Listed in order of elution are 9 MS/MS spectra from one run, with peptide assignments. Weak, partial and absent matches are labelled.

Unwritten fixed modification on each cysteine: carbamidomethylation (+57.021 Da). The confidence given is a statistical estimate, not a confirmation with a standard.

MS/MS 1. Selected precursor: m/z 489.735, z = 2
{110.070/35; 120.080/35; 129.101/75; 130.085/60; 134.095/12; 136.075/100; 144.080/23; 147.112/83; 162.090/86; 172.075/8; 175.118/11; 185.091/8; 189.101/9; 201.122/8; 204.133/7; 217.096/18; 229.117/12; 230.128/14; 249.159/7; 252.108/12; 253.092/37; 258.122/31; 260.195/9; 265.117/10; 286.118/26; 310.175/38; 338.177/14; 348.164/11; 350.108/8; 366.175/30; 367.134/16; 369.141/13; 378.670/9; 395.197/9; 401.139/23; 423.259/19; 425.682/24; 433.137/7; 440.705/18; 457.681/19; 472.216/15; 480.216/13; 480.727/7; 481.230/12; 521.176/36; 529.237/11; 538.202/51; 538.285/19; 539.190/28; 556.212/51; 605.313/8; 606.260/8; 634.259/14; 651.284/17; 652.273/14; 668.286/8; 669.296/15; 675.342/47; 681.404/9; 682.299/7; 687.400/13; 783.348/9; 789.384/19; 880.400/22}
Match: (+42.01)-FNHDIYK
Est. probability: 85%
Ions assigned: 110.070 (imm(H)) | 120.080 (imm(F)) | 129.101 (y(1)-H2O) | 130.085 (y(1)-NH3) | 136.075 (imm(Y)) | 147.112 (y(1)) | 162.090 (a(1)) | 201.122 (internal-DI-CO) | 229.117 (internal-DI) | 252.108 (internal-NH) | 253.092 (internal-HD) | 286.118 (b(2)-H2O) | 310.175 (y(2)) | 338.177 (y(5)++) | 366.175 (internal-HDI) | 367.134 (internal-NHD) | 395.197 (y(6)++) | 423.259 (y(3)) | 480.216 (internal-NHDI) | 480.727 (precursor-H2O++) | 529.237 (internal-HDIY) | 538.202 (b(4)-H2O) | 538.285 (y(4)) | 539.190 (b(4)-NH3) | 556.212 (b(4)) | 651.284 (b(5)-H2O) | 652.273 (b(5)-NH3) | 669.296 (b(5)) | 675.342 (y(5)) | 789.384 (y(6))

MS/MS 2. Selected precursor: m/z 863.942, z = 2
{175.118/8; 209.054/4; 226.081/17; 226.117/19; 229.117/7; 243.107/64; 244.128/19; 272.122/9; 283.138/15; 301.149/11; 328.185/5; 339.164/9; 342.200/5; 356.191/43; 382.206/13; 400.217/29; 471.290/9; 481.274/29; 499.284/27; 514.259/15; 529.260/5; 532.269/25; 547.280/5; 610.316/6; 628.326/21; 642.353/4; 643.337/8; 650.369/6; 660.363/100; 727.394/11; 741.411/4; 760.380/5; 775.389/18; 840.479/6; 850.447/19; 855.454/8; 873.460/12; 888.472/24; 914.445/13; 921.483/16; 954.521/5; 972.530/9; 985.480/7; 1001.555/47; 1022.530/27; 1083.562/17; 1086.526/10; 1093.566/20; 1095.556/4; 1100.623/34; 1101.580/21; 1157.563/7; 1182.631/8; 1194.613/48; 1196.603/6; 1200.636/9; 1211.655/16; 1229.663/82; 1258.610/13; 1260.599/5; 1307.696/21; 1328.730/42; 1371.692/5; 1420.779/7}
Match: NQLLTATAGE(+14.02)AIM(+15.99)AHR
Est. probability: 80%
Ions assigned: 175.118 (y(1)) | 226.081 (b(2)-NH3) | 243.107 (b(2)) | 339.164 (b(3)-NH3) | 356.191 (b(3)) | 650.369 (y(6)-CH4SO) | 850.447 (y(8)-CH4SO) | 914.445 (y(8)) | 921.483 (y(9)-CH4SO) | 985.480 (y(9)) | 1022.530 (y(10)-CH4SO) | 1086.526 (y(10)) | 1093.566 (y(11)-CH4SO) | 1157.563 (y(11)) | 1194.613 (y(12)-CH4SO) | 1258.610 (y(12)) | 1307.696 (y(13)-CH4SO) | 1371.692 (y(13)) | 1420.779 (y(14)-CH4SO)

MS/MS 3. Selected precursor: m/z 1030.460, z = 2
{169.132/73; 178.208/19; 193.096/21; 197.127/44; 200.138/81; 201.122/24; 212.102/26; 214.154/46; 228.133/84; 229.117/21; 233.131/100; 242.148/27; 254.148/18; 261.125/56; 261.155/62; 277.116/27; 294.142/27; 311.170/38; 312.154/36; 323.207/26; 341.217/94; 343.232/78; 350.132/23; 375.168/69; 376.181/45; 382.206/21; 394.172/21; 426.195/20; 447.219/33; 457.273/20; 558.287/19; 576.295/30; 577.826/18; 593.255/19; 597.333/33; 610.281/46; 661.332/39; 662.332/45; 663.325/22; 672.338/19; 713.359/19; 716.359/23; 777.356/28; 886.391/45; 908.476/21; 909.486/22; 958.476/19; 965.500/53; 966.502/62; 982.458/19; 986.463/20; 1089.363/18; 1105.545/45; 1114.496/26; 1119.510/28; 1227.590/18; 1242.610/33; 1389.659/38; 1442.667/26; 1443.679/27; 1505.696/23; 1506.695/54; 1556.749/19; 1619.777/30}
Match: M(+15.99)INAGN(+0.98)GASIEVFEYADNK
Est. probability: 90%
Ions assigned: 197.127 (b(2)-CH4SO) | 233.131 (a(2)) | 261.125 (b(2)) | 261.155 (y(2)) | 311.170 (b(3)-CH4SO) | 350.132 (internal-YAD) | 375.168 (b(3)) | 376.181 (y(3)) | 382.206 (b(4)-CH4SO) | 447.219 (y(4)) | 593.255 (y(5)-NH3) | 610.281 (y(5)) | 886.391 (y(7)) | 1114.496 (y(9)) | 1227.590 (y(10)) | 1442.667 (y(13)) | 1443.679 (y(13) 13C)

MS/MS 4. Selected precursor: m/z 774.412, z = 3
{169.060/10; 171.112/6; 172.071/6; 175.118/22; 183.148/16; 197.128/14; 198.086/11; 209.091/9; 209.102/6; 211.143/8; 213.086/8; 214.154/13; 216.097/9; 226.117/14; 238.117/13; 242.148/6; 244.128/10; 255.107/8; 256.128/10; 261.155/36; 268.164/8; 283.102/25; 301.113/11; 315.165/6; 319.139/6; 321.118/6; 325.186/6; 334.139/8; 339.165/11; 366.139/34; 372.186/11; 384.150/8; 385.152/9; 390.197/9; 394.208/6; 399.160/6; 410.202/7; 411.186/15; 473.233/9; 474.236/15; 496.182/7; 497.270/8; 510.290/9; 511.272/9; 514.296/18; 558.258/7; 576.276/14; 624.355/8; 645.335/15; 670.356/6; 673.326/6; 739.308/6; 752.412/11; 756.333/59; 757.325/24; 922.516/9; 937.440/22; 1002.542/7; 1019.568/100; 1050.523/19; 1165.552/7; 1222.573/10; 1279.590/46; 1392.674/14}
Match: QIN(+0.98)AFIVSQNSVPGIQLAHAGR
Est. probability: 85%
Ions assigned: 175.118 (y(1)) | 214.154 (a(2)) | 242.148 (b(2)) | 268.164 (internal-PGI) | 315.165 (internal-VSQ) | 334.139 (internal-N(+0.98)AF) | 339.165 (b(3)-H2O) | 410.202 (b(4)-H2O) | 411.186 (b(4)-NH3) | 510.290 (y(10)++) | 511.272 (y(5)) | 558.258 (b(5)-NH3) | 624.355 (y(6)) | 670.356 (b(6)-H2O) | 752.412 (y(7)) | 922.516 (y(9)) | 1002.542 (y(10)-NH3) | 1019.568 (y(10))

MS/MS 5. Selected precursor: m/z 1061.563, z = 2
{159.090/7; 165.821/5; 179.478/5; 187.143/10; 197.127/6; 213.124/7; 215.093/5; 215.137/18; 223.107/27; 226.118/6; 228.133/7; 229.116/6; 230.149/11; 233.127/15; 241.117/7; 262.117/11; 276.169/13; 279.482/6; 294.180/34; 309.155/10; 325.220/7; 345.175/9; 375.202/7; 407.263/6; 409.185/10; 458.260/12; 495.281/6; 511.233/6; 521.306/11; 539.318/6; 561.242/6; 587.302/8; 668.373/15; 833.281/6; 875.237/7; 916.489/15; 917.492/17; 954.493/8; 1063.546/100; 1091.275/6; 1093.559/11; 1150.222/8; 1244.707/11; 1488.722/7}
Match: LTKDEQYTLITFFNIFK picked at isotope +1
Est. probability: 99%
Ions assigned: 187.143 (a(2)) | 197.127 (b(2)-H2O) | 215.137 (b(2)) | 276.169 (y(2)-H2O) | 294.180 (y(2)) | 325.220 (b(3)-H2O) | 345.175 (internal-TKD) | 375.202 (internal-FNI) | 407.263 (y(3)) | 409.185 (internal-FFN) | 458.260 (b(4)) | 521.306 (y(4)) | 587.302 (b(5)) | 668.373 (y(5)) | 916.489 (y(7)) | 917.492 (y(7) 13C)

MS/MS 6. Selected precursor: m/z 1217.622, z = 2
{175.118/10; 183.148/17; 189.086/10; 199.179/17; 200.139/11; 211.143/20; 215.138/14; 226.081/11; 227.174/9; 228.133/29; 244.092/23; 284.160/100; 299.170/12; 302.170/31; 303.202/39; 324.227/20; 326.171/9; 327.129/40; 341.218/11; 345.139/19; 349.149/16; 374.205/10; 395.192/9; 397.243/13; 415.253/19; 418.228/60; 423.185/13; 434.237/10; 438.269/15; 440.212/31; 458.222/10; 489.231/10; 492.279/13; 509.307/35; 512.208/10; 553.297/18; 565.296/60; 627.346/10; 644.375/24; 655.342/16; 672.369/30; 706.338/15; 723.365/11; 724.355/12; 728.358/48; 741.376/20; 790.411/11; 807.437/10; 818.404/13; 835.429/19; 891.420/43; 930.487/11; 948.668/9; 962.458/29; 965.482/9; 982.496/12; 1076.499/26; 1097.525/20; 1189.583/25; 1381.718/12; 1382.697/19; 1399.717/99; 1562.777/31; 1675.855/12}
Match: STLINETLYPILNAYYFN(+0.98)GVK
Est. probability: 99%
Ions assigned: 183.148 (internal-PI-CO) | 189.086 (b(2)) | 199.179 (internal-LI-CO) | 200.139 (internal-IN-CO) | 211.143 (internal-PI) | 215.138 (internal-TL) | 226.081 (internal-NE-H2O) | 227.174 (internal-LI) | 228.133 (internal-IN) | 244.092 (internal-NE) | 284.160 (b(3)-H2O) | 299.170 (internal-LNA) | 302.170 (b(3)) | 303.202 (y(3)) | 324.227 (internal-PIL) | 327.129 (internal-NET-H2O) | 341.218 (internal-LIN) | 345.139 (internal-NET) | 349.149 (internal-NAY) | 374.205 (internal-LYP) | 397.243 (b(4)-H2O) | 415.253 (b(4)) | 418.228 (y(4)) | 438.269 (internal-PILN) | 458.222 (internal-INET) | 509.307 (internal-PILNA) | 512.208 (internal-NAYY) | 565.296 (y(5)) | 672.369 (internal-PILNAY) | 728.358 (y(6)) | 741.376 (b(7)-H2O) | 891.420 (y(7)) | 962.458 (y(8)) | 1076.499 (y(9)) | 1189.583 (y(10)) | 1382.697 (y(12)-NH3) | 1399.717 (y(12)) | 1562.777 (y(13)) | 1675.855 (y(14))

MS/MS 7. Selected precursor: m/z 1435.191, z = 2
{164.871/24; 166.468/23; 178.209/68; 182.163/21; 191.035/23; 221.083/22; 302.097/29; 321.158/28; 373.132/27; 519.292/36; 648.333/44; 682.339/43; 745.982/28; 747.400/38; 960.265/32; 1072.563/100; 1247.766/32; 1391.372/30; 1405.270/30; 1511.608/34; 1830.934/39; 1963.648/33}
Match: IAEGDFSNFGDTTTLLNPEVVEQIMK picked at isotope +1
Est. probability: 50%
Ions assigned: 302.097 (internal-EGD) | 373.132 (internal-AEGD) | 519.292 (y(4)) | 648.333 (y(5)) | 682.339 (internal-PEVVEQ) | 747.400 (y(6)) | 1072.563 (y(9)) | 1830.934 (y(16))

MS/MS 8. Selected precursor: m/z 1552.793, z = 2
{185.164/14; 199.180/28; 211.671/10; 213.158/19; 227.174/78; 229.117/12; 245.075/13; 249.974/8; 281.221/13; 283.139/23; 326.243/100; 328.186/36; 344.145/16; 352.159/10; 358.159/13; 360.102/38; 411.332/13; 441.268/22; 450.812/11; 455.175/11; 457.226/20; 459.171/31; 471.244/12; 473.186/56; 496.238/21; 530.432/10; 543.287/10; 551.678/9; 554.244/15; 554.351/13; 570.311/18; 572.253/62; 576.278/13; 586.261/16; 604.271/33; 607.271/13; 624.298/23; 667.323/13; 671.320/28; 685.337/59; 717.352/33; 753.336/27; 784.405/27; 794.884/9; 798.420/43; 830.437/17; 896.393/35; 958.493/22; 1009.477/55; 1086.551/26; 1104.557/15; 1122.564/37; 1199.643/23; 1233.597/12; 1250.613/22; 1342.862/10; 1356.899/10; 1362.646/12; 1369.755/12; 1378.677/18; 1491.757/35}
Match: LLVIDEDVPGGASAYILQQILE(+14.02)EQDAYK
Est. probability: 90%
Ions assigned: 199.180 (a(2)) | 227.174 (b(2)) | 283.139 (internal-PGGA) | 326.243 (b(3)) | 328.186 (internal-VID) | 344.145 (internal-EDV) | 358.159 (internal-IDE) | 360.102 (internal-DED) | 441.268 (internal-LVID) | 457.226 (internal-VIDE) | 459.171 (internal-DEDV) | 473.186 (internal-IDED) | 496.238 (y(4)) | 554.351 (b(5)) | 607.271 (y(5)-NH3) | 624.298 (y(5)) | 753.336 (y(6)) | 798.420 (b(7)) | 896.393 (y(7)) | 1009.477 (y(8)) | 1104.557 (y(20)++) | 1122.564 (y(9)) | 1233.597 (y(10)-NH3) | 1250.613 (y(10)) | 1378.677 (y(11)) | 1491.757 (y(12))

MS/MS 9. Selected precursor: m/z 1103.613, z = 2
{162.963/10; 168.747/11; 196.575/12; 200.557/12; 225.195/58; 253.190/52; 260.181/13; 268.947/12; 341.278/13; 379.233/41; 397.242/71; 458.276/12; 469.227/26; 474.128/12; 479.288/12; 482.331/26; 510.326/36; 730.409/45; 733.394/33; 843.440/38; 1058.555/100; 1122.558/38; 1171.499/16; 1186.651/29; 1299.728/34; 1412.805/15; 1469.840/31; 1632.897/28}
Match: (+26.02)-ILSGLYGLLKPLDLM(+15.99)QAYR
Est. probability: 40%
Ions assigned: 225.195 (a(2)) | 253.190 (b(2)) | 379.233 (b(4)-H2O) | 397.242 (b(4)) | 482.331 (a(5)) | 510.326 (b(5)) | 730.409 (b(7)) | 733.394 (y(6)-CH4SO) | 1058.555 (y(9)-CH4SO) | 1122.558 (y(9)) | 1186.651 (y(10)-CH4SO) | 1299.728 (y(11)-CH4SO) | 1469.840 (y(13)-CH4SO) | 1632.897 (y(14)-CH4SO)

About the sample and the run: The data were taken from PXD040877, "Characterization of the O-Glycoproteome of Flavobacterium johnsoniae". In terms of species, the sample is from Flavobacterium johnsoniae UW101. Recorded for this sample: strain: UW101; material: soluble fraction; extract: SDS-PAGE gel bands, trypsin digest. Protein digestion was performed with trypsin. Note that the instrument was Orbitrap Fusion Lumos.